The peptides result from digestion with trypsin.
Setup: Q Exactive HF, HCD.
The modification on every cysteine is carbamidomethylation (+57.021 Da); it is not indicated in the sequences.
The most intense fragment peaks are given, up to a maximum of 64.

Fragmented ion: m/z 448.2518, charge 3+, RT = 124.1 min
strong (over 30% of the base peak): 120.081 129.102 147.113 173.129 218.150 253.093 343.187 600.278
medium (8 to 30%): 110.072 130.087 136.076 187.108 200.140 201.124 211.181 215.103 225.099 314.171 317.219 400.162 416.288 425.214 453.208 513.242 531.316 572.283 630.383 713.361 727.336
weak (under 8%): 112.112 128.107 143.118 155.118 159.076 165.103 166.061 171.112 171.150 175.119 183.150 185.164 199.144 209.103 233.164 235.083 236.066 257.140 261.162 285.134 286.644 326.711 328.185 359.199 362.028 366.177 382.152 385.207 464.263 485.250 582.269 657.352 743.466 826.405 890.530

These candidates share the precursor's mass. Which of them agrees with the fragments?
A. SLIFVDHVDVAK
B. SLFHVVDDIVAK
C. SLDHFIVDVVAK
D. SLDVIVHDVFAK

C - SLDHFIVDVVAK. The counts of b and y ions that match are 5 for A, 5 for B, 12 for C and 3 for D.

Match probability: 99%
Fragment matches: Imm-H at 110.072, Imm-F at 120.081, y1-H2O at 129.102, y1-NH3 at 130.087, internal-VA-CO at 143.118, y1 at 147.113, internal-VA at 171.112, internal-VV-CO at 171.150, a2 at 173.129, internal-VD-CO at 187.108, internal-VV at 199.144, y2-H2O at 200.140, b2 at 201.124, internal-VD at 215.103, y2 at 218.150, internal-DH-CO at 225.099, internal-FI-CO at 233.164, internal-DH at 253.093, internal-HF-CO at 257.140, internal-FI at 261.162, internal-HF at 285.134, internal-VDV at 314.171, y3 at 317.219, internal-IVD at 328.185, internal-LDH at 366.177, internal-DVVA at 385.207, internal-DHF at 400.162, y4 at 416.288, a4 at 425.214, b4 at 453.208, internal-LDHF at 513.242, y5 at 531.316, a5 at 572.283, b5-H2O at 582.269, b5 at 600.278, y6 at 630.383, b6 at 713.361, y7 at 743.466, y8 at 890.530